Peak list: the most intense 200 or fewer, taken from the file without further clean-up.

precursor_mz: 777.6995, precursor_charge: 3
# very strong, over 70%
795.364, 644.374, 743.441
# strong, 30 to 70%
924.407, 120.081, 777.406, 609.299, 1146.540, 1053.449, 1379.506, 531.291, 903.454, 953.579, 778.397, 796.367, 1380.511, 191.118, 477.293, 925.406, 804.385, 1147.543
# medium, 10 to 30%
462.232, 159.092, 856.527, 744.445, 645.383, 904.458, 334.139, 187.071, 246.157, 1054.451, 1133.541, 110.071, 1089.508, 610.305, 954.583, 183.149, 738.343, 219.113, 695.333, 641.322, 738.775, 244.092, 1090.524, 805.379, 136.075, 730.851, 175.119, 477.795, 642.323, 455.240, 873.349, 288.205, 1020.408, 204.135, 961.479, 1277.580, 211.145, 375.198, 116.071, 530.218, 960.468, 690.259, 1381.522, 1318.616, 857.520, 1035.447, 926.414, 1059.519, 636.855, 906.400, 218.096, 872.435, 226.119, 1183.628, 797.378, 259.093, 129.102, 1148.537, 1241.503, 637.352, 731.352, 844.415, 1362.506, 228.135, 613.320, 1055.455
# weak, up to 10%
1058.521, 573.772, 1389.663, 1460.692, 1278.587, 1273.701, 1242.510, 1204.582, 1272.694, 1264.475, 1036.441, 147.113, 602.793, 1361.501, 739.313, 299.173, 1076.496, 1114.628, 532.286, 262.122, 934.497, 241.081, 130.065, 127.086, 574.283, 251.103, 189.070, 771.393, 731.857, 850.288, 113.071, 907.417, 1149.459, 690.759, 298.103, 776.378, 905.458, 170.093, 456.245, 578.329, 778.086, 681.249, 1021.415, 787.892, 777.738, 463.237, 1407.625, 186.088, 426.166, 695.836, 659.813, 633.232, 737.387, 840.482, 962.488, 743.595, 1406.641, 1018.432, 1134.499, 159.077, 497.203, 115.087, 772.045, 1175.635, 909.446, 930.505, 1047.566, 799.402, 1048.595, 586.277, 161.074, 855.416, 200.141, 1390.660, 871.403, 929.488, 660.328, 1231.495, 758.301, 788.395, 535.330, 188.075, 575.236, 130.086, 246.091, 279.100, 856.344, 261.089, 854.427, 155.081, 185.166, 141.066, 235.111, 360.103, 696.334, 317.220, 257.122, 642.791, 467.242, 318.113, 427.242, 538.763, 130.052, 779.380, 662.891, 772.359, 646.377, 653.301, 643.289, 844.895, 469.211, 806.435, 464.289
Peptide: AFDYFNLAANAGN[Deamidated]SHAMAFLGK
Confidence: 0.95
Chemical formula: C106H151N27O31S; Error: -1.0 ppm; Cleavages seen: 15 of 21; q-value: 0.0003; Taxon: Mus musculus; Measured neutral mass: 2330.077 Da
Annotated peaks: y1 147.113, y2 204.135, y3 317.220, y4 464.289, y5 535.330, y10²⁺ 538.763, y11 1133.541, y12 1204.582, y12²⁺ 602.793, y13 1318.616, y13²⁺ 659.813, y14 1389.663, y14²⁺ 695.333, y15 1460.692, y15²⁺ 730.851, y17²⁺ 844.415, b2 219.113, b3 334.139, b4 497.203, b7 871.403, y1-H2O 129.102, y1-NH3 130.086, y10-H2O 1058.521, y18-NH3²⁺ 909.446, a2 191.118, a4 469.211, AGN[Deamidated] internal 244.092, AAN internal 257.122, NLA internal 299.173, FDY internal 426.166, MAFL internal 463.237, Imm-H 110.071, Imm-F 120.081, Imm-Y 136.075, y14²⁺ iso1 695.836, y14²⁺ iso2 696.334, y15²⁺ iso1 731.352, y15²⁺ iso2 731.857, y10-H2O iso1 1059.519, y14 iso1 1390.660

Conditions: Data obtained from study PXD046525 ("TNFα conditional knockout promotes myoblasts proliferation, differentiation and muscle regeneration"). Sample from Mus musculus. The sample: material: primary myoblasts; genotype: floxed control (Tnf flox); time: 2 days differentiation; extract: cytoplasmic protein fraction. The peptides result from digestion with trypsin. Instrument: Orbitrap Exploris 480; fragmentation: HCD.